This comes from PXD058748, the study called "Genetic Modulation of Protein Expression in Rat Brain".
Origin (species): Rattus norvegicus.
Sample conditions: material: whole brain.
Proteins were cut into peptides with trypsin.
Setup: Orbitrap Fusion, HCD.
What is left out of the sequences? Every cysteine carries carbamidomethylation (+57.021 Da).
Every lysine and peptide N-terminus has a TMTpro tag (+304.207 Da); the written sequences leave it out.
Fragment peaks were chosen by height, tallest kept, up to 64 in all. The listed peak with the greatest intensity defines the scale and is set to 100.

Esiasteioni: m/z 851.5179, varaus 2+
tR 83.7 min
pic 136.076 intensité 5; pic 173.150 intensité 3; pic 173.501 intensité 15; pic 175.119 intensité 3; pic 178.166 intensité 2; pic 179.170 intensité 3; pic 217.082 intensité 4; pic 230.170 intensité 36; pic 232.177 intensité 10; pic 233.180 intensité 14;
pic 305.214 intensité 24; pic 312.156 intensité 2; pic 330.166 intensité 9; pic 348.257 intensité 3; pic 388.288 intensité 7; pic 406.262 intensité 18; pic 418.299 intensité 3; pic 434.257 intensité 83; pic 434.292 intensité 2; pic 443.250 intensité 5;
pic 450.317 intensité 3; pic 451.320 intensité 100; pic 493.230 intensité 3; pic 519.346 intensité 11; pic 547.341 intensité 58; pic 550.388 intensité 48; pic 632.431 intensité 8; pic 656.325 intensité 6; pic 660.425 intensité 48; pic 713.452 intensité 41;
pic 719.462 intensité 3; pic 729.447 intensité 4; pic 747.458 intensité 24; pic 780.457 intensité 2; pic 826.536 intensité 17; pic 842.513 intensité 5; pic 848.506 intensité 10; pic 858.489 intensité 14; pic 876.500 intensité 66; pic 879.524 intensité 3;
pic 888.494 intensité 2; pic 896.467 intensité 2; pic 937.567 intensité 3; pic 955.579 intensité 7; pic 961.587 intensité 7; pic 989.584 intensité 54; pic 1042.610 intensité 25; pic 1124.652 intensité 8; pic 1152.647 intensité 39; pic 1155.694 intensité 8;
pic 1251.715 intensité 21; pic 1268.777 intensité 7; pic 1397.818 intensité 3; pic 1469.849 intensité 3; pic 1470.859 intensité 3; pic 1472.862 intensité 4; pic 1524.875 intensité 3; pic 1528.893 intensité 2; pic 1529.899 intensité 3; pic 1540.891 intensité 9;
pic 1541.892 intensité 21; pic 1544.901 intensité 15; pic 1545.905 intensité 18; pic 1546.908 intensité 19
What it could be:
1. ELLSELYVK: high, 99%
Bond coverage: 8 of 8 | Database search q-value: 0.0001 | Protein: Phosphorylase b kinase regulatory subunit alpha, skeletal muscle isoform (Phka1, Q64649) | Position in protein: 810-818 | Organism: Rattus norvegicus | Measured neutral mass: 1701.021 Da | Residues whose order the peaks leave open: none
What each peak is:
  451.320 y1+
  550.388 y2+
  713.452 y3+
  826.536 y4+
  955.579 y5+
  1042.610 y6+
  1155.694 y7+
  1268.777 y8+
  434.257 b1+
  547.341 b2+
  660.425 b3+
  747.458 b4+
  876.500 b5+
  989.584 b6+
  1152.647 b7+
  1251.715 b8+
  434.292 y1-NH3+
  937.567 y5-H2O+
  729.447 b4-H2O+
  858.489 b5-H2O+
  406.262 a1+
  519.346 a2+
  632.431 a3+
  719.462 a4+
  848.506 a5+
  961.587 a6+
  1124.652 a7+
  842.513 precursor-H2O++
  217.082 internal SE
  312.156 internal LSE-H2O
  330.166 internal LSE
  443.250 internal LLSE
  493.230 internal SELY
  136.076 Y immonium
  305.214 cleaved tag